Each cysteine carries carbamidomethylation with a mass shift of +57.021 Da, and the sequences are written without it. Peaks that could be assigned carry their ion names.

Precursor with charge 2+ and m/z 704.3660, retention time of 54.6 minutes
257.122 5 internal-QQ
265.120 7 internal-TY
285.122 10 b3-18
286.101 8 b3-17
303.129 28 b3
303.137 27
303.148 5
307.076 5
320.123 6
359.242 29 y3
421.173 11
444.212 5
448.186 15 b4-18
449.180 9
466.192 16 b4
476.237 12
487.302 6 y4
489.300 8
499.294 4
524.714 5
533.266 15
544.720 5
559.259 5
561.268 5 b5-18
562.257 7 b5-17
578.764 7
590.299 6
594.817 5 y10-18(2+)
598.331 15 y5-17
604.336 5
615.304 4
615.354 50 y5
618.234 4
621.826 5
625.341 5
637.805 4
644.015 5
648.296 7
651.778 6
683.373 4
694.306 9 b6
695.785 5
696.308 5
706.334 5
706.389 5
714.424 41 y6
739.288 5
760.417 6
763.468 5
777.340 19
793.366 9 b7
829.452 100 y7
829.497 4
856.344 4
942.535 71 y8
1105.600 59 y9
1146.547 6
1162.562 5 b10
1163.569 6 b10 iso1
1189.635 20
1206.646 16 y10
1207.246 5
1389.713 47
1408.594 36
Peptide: SNTYLDVQQIAR, 0.99
Mods: none | Chemical formula: C60H98N18O21 | Precursor error: +1.5 ppm | Bond coverage: 9 of 11 | Source protein: S-adenosylmethionine synthase (metK, A5FJU1) | Protein positions: 58-69 | Observed mass: 1406.717 Da | Order not shown by the fragments: S1-N2, A11-R12

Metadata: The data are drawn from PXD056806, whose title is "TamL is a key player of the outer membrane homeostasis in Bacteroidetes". The sample was obtained from Flavobacterium johnsoniae. The study asks what the TamA-like lipoprotein TamL does in the Bacteroidota Flavobacterium johnsoniae, using an IPTG-controlled TamL depletion strain. Cells were grown with IPTG (TamL expressed) or without it (TamL depleted), and outer membrane fractions and outer membrane vesicles were compared by label-free proteomics, with lipidomics and pull-downs as further analyses. The peptides come from proteins digested with trypsin. The data come from timsTOF Pro.